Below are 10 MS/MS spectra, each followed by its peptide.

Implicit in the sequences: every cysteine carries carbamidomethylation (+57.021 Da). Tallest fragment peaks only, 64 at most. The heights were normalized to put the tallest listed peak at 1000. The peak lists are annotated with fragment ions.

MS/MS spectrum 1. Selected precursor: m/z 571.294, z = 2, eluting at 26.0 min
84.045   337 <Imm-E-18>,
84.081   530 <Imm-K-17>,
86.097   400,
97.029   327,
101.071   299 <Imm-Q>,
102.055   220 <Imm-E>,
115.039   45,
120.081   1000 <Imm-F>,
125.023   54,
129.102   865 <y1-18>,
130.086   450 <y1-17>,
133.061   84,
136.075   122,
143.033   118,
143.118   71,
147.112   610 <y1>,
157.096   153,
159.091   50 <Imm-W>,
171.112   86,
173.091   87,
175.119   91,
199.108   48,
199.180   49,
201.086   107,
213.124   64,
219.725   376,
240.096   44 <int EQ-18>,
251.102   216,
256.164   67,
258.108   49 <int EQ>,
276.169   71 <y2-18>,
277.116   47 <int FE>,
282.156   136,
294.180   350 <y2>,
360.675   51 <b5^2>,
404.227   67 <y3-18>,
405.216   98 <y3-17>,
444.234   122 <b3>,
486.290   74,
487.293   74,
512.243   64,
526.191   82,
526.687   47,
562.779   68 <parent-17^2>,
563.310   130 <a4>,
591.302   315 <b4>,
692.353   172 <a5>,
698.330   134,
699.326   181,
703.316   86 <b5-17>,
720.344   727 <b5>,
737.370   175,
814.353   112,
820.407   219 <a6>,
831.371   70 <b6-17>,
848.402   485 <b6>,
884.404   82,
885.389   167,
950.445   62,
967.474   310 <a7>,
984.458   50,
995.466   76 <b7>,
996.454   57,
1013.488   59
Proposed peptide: RTWFEQFK (prob. 0.99)
Monoisotopic mass: 1140.5716 Da
Share of listed intensity explained: 66%
Cleavages seen: 5 of 7
From protein: Membrane associated histidine-rich protein 1 (PF3D7_1370300, C0H5L9)
Protein positions: 87-94

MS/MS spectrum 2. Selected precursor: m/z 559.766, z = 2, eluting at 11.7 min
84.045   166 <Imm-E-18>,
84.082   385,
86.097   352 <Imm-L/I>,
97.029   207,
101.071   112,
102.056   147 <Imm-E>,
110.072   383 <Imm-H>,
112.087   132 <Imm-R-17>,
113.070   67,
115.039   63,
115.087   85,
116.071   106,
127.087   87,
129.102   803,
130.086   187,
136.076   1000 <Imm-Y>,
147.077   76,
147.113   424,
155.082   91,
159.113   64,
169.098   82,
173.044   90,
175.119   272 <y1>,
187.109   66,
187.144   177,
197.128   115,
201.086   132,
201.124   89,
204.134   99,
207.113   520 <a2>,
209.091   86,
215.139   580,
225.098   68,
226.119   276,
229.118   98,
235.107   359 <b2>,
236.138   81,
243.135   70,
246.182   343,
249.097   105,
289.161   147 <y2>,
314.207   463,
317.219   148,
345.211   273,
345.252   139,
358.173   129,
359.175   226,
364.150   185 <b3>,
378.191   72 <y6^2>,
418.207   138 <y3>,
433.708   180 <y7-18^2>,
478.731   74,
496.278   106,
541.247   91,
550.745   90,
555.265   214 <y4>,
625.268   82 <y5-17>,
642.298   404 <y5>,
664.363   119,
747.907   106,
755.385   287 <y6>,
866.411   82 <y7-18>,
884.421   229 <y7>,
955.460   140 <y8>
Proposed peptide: YAELSHENR (prob. 0.99)
Monoisotopic mass: 1117.5152 Da
Share of listed intensity explained: 43%
Cleavages seen: 8 of 8
From protein: Rhoptry neck protein 2 (PF3D7_1452000, Q8IKV6)
Protein positions: 1850-1858

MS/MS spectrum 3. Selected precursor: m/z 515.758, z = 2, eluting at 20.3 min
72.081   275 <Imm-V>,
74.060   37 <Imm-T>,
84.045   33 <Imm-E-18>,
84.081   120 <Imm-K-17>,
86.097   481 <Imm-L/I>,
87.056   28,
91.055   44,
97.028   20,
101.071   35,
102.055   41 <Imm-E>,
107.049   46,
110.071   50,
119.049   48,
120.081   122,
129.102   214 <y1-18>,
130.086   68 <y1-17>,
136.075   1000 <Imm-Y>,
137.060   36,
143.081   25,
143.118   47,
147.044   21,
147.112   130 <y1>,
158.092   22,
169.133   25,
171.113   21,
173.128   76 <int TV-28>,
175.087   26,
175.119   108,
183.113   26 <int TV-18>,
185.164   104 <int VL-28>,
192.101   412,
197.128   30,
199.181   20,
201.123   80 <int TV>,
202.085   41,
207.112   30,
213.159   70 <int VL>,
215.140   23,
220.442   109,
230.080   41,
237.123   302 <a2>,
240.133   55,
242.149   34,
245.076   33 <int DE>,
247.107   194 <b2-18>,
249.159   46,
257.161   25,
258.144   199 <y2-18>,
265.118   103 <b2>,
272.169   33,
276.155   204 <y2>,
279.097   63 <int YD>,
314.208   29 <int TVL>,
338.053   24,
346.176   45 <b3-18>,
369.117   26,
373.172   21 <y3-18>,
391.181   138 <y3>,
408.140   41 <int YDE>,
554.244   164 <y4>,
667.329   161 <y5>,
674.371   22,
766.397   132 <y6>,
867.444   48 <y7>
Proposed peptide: YTVLYDEK (prob. 0.99)
Monoisotopic mass: 1029.5019 Da
Share of listed intensity explained: 73%
Cleavages seen: 7 of 7
From protein: Uncharacterized protein (PF3D7_1135400, Q8II11)
Protein positions: 37-44

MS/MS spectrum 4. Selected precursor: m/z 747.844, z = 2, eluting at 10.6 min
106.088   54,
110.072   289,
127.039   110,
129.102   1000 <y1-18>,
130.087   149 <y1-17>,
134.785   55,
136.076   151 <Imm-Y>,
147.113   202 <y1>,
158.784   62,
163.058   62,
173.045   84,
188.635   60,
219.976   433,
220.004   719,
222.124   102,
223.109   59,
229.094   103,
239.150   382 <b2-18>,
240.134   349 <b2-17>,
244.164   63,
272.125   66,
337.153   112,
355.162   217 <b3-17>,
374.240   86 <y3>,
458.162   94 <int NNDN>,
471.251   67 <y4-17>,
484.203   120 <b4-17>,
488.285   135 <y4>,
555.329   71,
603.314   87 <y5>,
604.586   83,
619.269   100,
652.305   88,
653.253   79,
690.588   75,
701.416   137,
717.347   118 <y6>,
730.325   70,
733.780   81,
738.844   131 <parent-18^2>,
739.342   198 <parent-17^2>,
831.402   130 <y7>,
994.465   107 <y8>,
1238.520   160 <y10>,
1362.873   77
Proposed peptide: QKDEYNNDNNIK (prob. 0.99)
Monoisotopic mass: 1493.6746 Da
Share of listed intensity explained: 54%
Cleavages seen: 8 of 11
From protein: Rhoptry protein (PF3D7_1229300, Q8I5C6)
Protein positions: 264-275

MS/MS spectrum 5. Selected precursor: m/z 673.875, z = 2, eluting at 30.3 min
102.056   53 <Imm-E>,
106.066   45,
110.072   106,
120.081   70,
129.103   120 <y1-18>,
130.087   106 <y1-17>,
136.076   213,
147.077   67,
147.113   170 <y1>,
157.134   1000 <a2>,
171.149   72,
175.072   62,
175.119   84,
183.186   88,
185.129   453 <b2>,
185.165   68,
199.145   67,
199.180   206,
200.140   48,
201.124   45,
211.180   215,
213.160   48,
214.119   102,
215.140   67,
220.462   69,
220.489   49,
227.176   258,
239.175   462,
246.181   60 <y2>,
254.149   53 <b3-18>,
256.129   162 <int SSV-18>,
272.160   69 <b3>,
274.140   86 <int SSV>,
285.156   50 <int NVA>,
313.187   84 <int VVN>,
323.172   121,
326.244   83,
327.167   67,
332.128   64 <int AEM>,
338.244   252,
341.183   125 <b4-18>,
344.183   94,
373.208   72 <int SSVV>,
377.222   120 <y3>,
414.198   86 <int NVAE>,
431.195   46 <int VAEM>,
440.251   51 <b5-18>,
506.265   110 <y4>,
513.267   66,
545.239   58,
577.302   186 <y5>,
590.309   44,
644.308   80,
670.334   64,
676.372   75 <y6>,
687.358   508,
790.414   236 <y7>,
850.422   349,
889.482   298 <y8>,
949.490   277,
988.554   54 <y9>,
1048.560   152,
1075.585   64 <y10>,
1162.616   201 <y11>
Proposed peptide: AISSVVNVAEMVK (prob. 0.99)
Monoisotopic mass: 1345.7275 Da
Share of listed intensity explained: 47%
Cleavages seen: 11 of 12
From protein: DNA/RNA-binding protein ALBA2 (ALBA2, Q8IDN4)
Protein positions: 48-60

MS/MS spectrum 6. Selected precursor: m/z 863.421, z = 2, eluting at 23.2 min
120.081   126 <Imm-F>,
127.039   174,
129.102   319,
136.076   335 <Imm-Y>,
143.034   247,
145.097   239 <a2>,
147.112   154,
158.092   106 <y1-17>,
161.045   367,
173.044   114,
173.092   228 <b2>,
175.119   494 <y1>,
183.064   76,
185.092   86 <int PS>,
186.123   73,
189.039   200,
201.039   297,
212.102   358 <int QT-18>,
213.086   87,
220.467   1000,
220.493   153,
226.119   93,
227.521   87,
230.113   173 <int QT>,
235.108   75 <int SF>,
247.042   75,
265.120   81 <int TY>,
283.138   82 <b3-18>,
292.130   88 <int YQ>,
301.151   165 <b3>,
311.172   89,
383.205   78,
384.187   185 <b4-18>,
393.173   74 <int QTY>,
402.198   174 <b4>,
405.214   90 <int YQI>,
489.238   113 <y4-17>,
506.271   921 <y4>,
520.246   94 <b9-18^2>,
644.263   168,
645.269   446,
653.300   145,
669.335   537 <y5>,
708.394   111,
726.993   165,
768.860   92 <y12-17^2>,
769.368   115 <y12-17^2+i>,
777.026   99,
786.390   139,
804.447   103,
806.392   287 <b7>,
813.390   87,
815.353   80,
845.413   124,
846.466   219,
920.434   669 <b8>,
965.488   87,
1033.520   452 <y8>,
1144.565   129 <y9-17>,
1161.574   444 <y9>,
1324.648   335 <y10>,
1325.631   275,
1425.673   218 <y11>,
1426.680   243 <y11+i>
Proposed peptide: TAQTYQINHYPSFR (prob. 0.99)
Monoisotopic mass: 1724.8271 Da
Share of listed intensity explained: 57%
Cleavages seen: 10 of 13
From protein: protein disulfide-isomerase (PF3D7_1134100, Q8II23)
Protein positions: 231-244

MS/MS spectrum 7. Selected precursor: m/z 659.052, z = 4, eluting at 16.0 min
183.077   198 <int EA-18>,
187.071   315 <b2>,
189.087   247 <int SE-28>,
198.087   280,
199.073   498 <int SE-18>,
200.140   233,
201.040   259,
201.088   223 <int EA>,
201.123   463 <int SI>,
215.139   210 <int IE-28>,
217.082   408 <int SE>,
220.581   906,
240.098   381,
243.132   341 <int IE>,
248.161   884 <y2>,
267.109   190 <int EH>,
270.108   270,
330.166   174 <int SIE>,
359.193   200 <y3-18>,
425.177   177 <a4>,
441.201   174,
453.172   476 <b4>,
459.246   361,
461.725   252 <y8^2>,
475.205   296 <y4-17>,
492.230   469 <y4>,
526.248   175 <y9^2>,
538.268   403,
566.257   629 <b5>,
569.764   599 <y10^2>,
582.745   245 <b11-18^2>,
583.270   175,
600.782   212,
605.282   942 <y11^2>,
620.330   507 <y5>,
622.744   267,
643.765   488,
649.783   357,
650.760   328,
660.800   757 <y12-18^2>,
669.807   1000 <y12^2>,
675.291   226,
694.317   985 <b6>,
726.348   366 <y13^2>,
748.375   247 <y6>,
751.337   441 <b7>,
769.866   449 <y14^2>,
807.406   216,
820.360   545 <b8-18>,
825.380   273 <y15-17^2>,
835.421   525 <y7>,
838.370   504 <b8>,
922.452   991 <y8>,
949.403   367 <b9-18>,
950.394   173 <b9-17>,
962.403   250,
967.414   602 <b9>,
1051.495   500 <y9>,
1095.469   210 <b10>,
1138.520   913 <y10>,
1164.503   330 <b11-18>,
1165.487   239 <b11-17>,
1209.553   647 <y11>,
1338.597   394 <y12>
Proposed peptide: GEEHLQGSEQSIEASESSQKDETK (prob. 0.99)
Monoisotopic mass: 2632.1736 Da
Share of listed intensity explained: 78%
Cleavages seen: 19 of 23
From protein: Surface protein P113 (P113, Q8ILP3)
Protein positions: 891-914

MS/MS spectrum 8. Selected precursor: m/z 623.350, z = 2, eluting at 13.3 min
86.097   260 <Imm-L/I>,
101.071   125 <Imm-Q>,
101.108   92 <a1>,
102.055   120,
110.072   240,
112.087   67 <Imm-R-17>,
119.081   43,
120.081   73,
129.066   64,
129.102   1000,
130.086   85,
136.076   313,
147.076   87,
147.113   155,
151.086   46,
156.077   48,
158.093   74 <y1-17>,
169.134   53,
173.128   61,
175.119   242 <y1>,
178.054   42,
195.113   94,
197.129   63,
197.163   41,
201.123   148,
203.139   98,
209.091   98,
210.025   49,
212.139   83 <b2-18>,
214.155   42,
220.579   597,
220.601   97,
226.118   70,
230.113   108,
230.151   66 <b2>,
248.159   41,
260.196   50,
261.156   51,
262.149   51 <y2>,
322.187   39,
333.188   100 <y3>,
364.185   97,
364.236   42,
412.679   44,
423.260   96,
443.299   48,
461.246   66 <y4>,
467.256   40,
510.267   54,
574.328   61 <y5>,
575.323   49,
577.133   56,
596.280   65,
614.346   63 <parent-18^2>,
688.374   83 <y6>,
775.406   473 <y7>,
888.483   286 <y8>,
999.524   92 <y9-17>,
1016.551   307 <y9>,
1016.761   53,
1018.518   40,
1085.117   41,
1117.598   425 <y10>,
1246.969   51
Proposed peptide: KTQLSNIQASR (prob. 0.99)
Monoisotopic mass: 1244.6837 Da
Share of listed intensity explained: 38%
Cleavages seen: 10 of 10
From protein: T-complex protein 1 subunit gamma (PF3D7_1229500, Q8I5C4)
Protein positions: 22-32

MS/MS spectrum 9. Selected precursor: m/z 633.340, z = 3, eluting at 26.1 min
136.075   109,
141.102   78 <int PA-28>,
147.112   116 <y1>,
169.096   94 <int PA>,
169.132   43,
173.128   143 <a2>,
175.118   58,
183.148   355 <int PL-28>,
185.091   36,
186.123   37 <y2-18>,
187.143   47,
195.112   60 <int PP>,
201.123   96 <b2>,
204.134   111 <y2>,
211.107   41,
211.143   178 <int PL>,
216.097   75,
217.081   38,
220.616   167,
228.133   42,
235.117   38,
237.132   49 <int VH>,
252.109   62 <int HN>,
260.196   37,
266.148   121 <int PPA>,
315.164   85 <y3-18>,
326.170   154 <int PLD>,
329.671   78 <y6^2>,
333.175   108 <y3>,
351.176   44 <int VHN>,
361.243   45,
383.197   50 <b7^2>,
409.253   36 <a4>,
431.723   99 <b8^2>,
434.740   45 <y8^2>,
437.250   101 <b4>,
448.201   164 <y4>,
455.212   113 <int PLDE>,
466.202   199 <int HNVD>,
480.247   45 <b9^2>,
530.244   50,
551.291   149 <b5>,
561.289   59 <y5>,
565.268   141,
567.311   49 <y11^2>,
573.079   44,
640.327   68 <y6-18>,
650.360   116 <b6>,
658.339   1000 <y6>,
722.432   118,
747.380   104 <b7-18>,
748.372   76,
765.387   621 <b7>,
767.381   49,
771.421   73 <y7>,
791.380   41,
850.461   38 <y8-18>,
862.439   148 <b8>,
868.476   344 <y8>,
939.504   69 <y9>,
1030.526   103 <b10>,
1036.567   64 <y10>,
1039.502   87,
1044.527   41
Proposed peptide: SIVHNVDPPAPLPLDEGK (prob. 0.99)
Monoisotopic mass: 1896.9945 Da
Share of listed intensity explained: 80%
Cleavages seen: 15 of 17
From protein: ADP-ribosylation factor GTPase-activating protein (PF3D7_1244600, Q8I4Y5)
Protein positions: 115-132

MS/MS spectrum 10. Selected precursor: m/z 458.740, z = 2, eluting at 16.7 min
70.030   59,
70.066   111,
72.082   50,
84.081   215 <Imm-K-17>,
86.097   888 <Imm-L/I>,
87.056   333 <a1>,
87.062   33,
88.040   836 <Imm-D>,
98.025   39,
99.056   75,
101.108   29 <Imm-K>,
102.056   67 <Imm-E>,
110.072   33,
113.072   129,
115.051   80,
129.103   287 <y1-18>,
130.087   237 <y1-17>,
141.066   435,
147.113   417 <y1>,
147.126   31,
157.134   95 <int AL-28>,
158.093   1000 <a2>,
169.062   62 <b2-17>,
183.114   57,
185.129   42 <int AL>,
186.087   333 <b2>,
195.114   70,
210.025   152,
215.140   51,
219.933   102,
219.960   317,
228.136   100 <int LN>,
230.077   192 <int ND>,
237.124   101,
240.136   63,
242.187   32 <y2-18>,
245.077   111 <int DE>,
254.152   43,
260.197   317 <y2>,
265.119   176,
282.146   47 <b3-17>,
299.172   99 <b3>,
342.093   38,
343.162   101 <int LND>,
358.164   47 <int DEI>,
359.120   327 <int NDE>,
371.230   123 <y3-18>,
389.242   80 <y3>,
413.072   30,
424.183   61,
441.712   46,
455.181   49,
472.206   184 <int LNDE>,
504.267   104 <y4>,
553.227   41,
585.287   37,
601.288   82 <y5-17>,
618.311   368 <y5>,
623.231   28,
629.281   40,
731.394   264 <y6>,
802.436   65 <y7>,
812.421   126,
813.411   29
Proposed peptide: NALNDEIK (prob. 0.99)
Monoisotopic mass: 915.4662 Da
Share of listed intensity explained: 73%
Cleavages seen: 7 of 7
From protein: Merozoite surface protein 1 (MSP1, Q8I0U8)
Protein positions: 1038-1045

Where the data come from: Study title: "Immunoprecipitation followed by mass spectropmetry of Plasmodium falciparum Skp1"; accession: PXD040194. Sample: Plasmodium falciparum 3D7. The proteins underwent trypsin digestion. Instrument = Q Exactive HF; fragmentation = HCD.